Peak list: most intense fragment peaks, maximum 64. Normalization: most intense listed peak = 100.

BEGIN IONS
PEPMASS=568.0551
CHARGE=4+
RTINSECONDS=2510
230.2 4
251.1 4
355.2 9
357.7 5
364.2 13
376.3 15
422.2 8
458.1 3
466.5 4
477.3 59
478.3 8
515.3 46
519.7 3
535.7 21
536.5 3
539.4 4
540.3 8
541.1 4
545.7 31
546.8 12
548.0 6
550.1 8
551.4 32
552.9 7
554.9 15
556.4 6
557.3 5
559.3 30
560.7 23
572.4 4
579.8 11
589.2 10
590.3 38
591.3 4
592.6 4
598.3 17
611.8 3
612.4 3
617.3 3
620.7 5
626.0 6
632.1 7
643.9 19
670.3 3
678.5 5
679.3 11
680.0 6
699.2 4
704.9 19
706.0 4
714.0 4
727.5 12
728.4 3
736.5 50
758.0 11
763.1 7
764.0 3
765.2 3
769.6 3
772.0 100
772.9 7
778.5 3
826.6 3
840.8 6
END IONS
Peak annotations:
376.3,y1 +K(tmt)
477.3,y2 +T
590.3,y3 +L
727.5,y4 +H
364.2,y4++
678.5,y10++
714.0,y11++ +A
778.5,y12++ +E
515.3,b7++
579.8,b8++ +E
643.9,b9++ +Q
679.3,b10++ +A
736.5,b11++ +N
772.0,b12++ +A
560.7,b13+++ +H
598.3,b14+++ +L
572.4,y3-H2O
704.9,y11-H2O++
478.3,y2 isotope
591.3,y3 isotope
728.4,y4 isotope
Peptide: (tmt)-RQAEEADEQANAHLTK(tmt)
Match probability: 99%
Elemental formula: C89[13C]8H159N27[15N]2O33 | Cleavages seen: 12 of 15 | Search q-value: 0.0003 | From protein: Myosin-3 (Myh3, P13541) | Protein positions: 1881-1896 | Species: Mus musculus

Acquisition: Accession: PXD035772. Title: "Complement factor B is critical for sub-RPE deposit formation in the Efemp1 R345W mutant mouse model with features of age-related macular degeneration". The sample material stems from Mus musculus. Digestion of the proteins employed trypsin. Spectra from Orbitrap Fusion Lumos, fragmentation method CID. Low-resolution MS/MS; allow 0.5 m/z on fragment masses.